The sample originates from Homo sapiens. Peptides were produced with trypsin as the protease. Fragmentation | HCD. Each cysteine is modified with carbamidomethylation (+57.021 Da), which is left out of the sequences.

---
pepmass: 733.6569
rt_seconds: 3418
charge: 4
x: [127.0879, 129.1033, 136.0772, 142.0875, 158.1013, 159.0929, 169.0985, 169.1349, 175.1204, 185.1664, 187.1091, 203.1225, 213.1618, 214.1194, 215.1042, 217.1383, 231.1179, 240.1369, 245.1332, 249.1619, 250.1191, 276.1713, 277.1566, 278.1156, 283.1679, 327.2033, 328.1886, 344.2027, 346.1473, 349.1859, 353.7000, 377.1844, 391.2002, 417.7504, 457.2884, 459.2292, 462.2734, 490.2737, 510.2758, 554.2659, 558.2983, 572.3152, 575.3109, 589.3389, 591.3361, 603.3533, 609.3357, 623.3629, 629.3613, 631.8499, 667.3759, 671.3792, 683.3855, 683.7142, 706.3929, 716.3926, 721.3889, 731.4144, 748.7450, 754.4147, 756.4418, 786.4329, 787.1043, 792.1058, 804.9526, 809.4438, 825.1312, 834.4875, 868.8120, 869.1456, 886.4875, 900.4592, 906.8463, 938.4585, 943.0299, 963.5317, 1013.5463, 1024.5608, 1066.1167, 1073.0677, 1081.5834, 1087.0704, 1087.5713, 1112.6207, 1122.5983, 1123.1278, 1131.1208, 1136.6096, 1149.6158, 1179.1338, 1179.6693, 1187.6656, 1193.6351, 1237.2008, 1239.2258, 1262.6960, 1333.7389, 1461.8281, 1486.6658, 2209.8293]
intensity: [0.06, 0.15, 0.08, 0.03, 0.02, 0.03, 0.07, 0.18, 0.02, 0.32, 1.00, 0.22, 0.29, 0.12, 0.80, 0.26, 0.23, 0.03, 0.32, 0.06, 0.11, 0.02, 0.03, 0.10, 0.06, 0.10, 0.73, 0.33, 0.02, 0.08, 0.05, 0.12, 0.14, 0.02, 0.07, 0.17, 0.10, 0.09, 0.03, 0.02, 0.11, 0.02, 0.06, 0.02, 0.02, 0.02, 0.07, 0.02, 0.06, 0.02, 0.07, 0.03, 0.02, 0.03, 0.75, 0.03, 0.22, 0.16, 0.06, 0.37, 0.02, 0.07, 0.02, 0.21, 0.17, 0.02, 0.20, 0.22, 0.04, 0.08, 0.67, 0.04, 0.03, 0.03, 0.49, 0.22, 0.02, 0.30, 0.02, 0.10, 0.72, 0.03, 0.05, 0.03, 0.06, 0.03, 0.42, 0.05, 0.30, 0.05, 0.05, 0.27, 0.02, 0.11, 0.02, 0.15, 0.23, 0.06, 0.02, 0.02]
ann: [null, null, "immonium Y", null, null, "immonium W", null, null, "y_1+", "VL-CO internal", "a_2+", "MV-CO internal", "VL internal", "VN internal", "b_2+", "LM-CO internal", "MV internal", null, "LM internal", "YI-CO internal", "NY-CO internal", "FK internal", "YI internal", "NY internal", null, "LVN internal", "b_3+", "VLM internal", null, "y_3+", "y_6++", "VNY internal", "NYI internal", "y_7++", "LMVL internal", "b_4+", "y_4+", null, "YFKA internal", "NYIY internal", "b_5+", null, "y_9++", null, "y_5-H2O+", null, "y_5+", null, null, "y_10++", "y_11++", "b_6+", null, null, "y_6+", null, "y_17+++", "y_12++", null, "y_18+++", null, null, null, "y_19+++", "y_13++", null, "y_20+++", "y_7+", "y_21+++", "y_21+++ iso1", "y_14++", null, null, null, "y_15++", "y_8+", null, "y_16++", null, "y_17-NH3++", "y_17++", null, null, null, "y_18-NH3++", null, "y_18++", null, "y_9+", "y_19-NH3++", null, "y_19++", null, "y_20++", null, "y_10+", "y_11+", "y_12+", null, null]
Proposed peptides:
* DVLMVLVNYIYFKALWEKPFISSR, probability 99%
Elemental formula: C142H215N31O34S; Error: +7.4 ppm; Matched intensity: 89%; From protein: Kallistatin (SERPINA4, P29622); Protein's organism: Homo sapiens; Residues whose order the peaks leave open: D1-V2